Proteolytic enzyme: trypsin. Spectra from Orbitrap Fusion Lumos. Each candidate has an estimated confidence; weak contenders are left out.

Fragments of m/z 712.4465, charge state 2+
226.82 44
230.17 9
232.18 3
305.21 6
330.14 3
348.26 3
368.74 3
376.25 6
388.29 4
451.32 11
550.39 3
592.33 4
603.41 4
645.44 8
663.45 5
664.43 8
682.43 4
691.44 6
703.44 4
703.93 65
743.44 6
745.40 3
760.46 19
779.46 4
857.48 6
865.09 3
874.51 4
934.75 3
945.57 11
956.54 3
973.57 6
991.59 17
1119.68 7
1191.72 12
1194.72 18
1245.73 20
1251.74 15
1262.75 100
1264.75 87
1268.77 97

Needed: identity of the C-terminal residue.
Lysine, symbol K.

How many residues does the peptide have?
The peptide has 7 residues.

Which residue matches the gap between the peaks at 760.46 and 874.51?
Gap of 114.05 observed, consistent with residue mass 114.04 for asparagine (N).

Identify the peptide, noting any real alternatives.
1. [+304.2071]-ALRDNVK[+304.2071]: 0.99

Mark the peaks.
305.21 is cleaved tag, 348.26 is a(1), 376.25 is b(1), 451.32 is y(1), 550.39 is y(2), 645.44 is b(3), 664.43 is y(3), 703.44 is parent-H2O^2, 703.93 is parent-NH3^2, 743.44 is b(4)-NH3, 760.46 is b(4), 779.46 is y(4), 857.48 is b(5)-NH3, 874.51 is b(5), 945.57 is a(6), 956.54 is b(6)-NH3, 973.57 is b(6)

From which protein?
Long-chain-fatty-acid--CoA ligase (fadD, Q6MM42), residues 548 to 554.

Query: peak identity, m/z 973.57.
m/z 973.57 is assigned as b(6), that is, the first 6 residues (ALRDNV), charge 1+.

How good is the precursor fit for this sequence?
The m/z should be 712.4475 in theory, so the error is -1.4 ppm.

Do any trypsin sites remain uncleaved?
Missed cleavages: 1; C-terminal to R3.